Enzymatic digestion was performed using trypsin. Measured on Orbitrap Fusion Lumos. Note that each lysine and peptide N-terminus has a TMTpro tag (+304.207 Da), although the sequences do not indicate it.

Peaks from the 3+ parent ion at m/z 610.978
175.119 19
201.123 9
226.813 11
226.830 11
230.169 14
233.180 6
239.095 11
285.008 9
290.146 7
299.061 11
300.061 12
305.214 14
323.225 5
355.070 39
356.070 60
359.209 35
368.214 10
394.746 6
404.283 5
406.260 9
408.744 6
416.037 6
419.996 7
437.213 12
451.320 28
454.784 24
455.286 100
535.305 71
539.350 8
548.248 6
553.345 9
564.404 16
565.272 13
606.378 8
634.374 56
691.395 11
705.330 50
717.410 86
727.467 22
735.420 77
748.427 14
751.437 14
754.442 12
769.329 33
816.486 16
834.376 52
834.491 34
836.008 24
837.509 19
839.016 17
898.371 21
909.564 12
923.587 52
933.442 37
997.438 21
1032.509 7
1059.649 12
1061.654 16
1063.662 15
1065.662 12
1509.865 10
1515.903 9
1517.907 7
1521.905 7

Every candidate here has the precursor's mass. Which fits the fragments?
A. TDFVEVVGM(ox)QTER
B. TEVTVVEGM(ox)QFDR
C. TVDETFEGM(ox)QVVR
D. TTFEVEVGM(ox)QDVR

TEVTVVEGM(ox)QFDR, listed as B. b and y ions with a match: 2 for A, 12 for B, 2 for C and 2 for D.

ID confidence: secure
Fragment ions: 175.119 y1 | 290.146 y2 | 305.214 cleaved tag | 406.260 b1 | 437.213 y3 | 535.305 b2 | 548.248 y4-NH3 | 565.272 y4 | 606.378 a3 | 634.374 b3 | 705.330 y6-CH4SO | 717.410 b4-H2O | 735.420 b4 | 769.329 y6 | 834.376 y7-CH4SO | 834.491 b5 | 898.371 y7 | 933.442 y8-CH4SO | 997.438 y8 | 1032.509 y9-CH4SO